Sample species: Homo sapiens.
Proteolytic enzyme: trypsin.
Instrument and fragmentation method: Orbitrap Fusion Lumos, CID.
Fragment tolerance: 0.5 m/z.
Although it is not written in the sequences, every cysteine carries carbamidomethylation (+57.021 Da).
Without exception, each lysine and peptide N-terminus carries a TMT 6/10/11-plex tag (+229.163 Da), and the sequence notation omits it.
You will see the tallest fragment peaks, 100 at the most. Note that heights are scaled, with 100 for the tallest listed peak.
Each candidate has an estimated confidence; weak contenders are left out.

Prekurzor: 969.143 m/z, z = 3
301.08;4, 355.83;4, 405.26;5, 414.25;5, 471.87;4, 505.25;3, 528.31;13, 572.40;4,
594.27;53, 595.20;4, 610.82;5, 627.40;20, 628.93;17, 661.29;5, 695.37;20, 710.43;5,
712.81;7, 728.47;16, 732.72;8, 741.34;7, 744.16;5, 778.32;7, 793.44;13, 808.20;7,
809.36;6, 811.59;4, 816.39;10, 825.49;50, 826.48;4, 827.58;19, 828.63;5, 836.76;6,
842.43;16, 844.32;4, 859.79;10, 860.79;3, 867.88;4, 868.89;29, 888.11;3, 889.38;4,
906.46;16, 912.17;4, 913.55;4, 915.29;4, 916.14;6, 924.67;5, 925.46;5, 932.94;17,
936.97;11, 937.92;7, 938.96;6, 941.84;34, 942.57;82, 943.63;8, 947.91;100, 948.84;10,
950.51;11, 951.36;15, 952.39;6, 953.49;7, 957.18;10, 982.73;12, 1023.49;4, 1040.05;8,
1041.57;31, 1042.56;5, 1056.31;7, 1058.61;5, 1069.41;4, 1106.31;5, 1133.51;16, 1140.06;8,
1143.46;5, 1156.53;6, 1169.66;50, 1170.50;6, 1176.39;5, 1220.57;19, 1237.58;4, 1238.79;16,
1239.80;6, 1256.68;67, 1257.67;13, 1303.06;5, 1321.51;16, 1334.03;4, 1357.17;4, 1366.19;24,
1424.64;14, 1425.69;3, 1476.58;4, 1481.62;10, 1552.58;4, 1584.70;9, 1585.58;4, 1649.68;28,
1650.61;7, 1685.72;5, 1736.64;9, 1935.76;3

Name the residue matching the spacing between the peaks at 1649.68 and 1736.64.
The spacing of 86.96 matches serine (S), whose residue mass is 87.03.

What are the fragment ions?
594.27 y5; 695.37 y6 +T; 842.43 y7 +M(ox); 1133.51 y9 +YQ; 1220.57 y10 +S; 610.82 y10^2; 1321.51 y11 +T; 661.29 y11^2; 1481.62 y12 +C; 741.34 y12^2; 1552.58 y13 +A; 1649.68 y14 +P; 825.49 y14^2; 1736.64 y15 +S; 868.89 y15^2; 932.94 y16^2 +Q; 982.73 y17^2 +V; 1040.05 y18^2 +D; 1140.06 y20^2 +TV; 1303.06 y23^2 +LNV; 301.08 b1 +A; 414.25 b2 +L; 528.31 b3 +N; 627.40 b4 +V; 728.47 b5 +T; 827.58 b6 +V; 942.57 b7 +D; 1041.57 b8 +V; 1169.66 b9 +Q; 1256.68 b10 +S; 628.93 b10^2; 1424.64 b12 +PA; 712.81 b12^2; 1584.70 b13 +C; 1685.72 b14 +T; 1156.53 b19^2; 1366.19 b23^2; 953.49 y8-17; 816.39 y14-18^2; 1237.58 y22-18^2; 710.43 b5-18; 1357.17 b23-18^2; 595.20 y5 isotope; 828.63 b6 isotope; 943.63 b7 isotope; 1042.56 b8 isotope; 1170.50 b9 isotope; 1257.67 b10 isotope; 1425.69 b12 isotope; 1585.58 b13 isotope; 1650.61 y14 isotope

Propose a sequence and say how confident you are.
ALNVTVDVQSPACTSYQM(ox)TPQGHR - 99%

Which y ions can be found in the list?
y5, y6, y7, y9, y10, y11, y12, y13, y14, y15, y16, y17, y18, y20 and y23.